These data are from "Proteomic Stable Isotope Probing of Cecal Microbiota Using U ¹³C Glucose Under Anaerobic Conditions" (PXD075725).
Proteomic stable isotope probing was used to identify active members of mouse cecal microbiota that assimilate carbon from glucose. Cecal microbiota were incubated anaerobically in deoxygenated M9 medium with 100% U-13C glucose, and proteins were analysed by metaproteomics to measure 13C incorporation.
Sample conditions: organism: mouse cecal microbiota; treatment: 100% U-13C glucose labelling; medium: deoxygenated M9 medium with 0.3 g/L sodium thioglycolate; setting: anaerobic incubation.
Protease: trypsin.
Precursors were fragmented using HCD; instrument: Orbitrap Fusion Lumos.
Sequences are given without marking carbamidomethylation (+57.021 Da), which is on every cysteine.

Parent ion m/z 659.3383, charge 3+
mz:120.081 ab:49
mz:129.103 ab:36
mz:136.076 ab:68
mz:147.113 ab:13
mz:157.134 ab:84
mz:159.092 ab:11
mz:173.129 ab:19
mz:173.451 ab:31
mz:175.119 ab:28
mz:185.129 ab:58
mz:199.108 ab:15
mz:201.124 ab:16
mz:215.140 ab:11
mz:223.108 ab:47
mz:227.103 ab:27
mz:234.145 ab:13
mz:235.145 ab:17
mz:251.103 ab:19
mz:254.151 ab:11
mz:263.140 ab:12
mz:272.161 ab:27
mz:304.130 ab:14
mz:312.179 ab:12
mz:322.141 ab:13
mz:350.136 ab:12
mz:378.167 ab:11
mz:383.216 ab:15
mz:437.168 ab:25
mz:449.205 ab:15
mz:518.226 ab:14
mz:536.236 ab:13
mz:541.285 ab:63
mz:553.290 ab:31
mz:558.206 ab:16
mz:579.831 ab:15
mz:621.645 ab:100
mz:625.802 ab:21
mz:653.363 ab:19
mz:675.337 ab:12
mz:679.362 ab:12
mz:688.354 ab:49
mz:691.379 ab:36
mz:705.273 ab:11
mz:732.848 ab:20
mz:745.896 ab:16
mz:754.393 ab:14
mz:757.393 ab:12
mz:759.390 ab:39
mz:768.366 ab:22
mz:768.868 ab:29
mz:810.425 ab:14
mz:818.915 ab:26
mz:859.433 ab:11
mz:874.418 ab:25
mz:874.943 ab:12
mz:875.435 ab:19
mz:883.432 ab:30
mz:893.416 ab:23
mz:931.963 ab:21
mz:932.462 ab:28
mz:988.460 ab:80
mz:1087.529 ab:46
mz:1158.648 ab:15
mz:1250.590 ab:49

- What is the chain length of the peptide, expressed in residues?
  Residue count: 17.

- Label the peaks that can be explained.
  y1 147.113; y2 234.145; y6 691.379; y10 1158.648; y10++ 579.831; y11++ 653.363; y13++ 754.393; y14++ 818.915; y15++ 883.432; y16++ 931.963; y16+++ 621.645; y1-H2O 129.103; immonium F 120.081; y16++ isotope 932.462

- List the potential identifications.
  #1 IPEESDFPEIKPNFVSK (confidence 99%)